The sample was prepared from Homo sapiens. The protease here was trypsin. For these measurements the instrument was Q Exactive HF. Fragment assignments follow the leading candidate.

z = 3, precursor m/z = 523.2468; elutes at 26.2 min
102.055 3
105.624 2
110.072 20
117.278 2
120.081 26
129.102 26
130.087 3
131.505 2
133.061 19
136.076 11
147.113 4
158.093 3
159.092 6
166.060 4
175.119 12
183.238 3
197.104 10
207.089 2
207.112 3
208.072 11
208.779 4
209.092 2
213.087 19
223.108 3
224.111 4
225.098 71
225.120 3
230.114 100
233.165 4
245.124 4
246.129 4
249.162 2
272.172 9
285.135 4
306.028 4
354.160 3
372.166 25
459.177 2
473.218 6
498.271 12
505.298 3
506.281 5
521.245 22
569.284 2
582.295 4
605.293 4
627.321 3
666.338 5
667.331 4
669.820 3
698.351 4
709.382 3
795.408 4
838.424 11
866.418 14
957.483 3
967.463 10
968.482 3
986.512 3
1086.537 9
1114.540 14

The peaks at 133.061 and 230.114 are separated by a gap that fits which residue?
The match is proline (P): gap 97.053, residue mass 97.053.

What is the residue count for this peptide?
Its length is 14 residues.

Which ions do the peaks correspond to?
133.061  y1
230.114  y2
225.098  b2
372.166  b3
473.218  b4
521.245  b9++
605.293  b11++
669.820  b12++
213.087  y2-NH3
866.418  y8-H2O
207.089  b2-H2O
354.160  b3-H2O
197.104  a2
285.135  HF internal
569.284  PNSRN internal
102.055  immonium E
110.072  immonium H
120.081  immonium F

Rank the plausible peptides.
SHFTPNSRNPAEPN
Certainty: 0.99